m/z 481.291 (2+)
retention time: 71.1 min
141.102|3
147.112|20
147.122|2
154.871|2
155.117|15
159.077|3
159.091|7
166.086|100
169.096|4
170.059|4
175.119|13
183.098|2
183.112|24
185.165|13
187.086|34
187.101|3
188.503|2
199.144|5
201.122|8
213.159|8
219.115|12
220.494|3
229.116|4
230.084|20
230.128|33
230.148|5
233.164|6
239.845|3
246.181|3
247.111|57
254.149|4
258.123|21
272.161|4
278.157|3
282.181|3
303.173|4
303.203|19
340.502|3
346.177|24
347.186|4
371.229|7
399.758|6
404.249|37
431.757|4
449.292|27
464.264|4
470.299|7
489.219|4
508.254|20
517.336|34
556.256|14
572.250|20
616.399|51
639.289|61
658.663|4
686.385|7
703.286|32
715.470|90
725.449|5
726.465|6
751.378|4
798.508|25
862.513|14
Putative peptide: VM[Oxidation]VVITGVK 0.99
Mods: oxidation on M2 | Calculated mass: 960.5678 Da | Intensity explained: 47% | Bonds covered: 8 of 8 | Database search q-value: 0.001 | Neutral mass: 960.567 Da
Peak identities: y1 = 147.112; b2-CH4SO = 183.112; a2 = 219.115; y2 = 246.181; b2 = 247.111; internal-ITG-H2O = 254.149; internal-ITG = 272.161; b3-CH4SO = 282.181; y3 = 303.203; b3 = 346.177; internal-VITG = 371.229; y8-CH4SO^2 = 399.758; y4 = 404.249; y8^2 = 431.757; parent-CH4SO^2 = 449.292; y5 = 517.336; y6 = 616.399; y7 = 715.470; y8-CH4SO = 798.508; y8 = 862.513

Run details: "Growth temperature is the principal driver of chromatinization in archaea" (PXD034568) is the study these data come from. The protease used was trypsin. These are HCD spectra acquired on Q Exactive.